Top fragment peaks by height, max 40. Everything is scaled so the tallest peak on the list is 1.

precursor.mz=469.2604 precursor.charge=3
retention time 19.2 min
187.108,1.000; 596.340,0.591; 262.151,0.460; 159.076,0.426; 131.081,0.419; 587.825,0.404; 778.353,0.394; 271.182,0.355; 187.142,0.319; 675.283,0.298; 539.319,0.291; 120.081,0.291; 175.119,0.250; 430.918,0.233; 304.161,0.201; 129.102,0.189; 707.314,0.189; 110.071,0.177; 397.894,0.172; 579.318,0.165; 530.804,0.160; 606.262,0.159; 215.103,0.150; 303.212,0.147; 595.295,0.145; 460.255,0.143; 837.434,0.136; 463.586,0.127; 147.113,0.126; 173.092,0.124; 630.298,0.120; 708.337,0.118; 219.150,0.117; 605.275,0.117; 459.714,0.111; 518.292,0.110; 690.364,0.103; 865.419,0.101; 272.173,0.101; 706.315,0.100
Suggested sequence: DVNGPPRELRPR (prob. 0.90)
Chemical formula: C59H100N22O18 | Share of listed intensity explained: 42% | Backbone bonds with an ion: 6 of 11 | From protein: Na(+)/H(+) exchange regulatory cofactor NHE-RF2 (Nherf2, Q9JHL1) | Taxon: Mus musculus
Peak labels: 175.119: y1 | 187.108: a2 | 215.103: b2 | 271.182: y4(2+) | 272.173: y2 | 397.894: y10(3+) | 430.918: y11(3+) | 463.586: p-NH3(3+) | 530.804: y9-NH3(2+) | 539.319: y9(2+) | 587.825: y10-NH3(2+) | 596.340: y10(2+) | 865.419: b8

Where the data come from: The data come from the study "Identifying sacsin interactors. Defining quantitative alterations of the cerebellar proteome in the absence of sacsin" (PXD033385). The study covers Homo sapiens and Mus musculus. Recorded for this sample: strain: C57BL/6; material: cerebellum; genotype: Sacs knockout; extract: whole tissue lysate (8 M urea); method: Orbitrap Exploris 480. Digestion was done with trypsin. MS2 fragmentation method: HCD.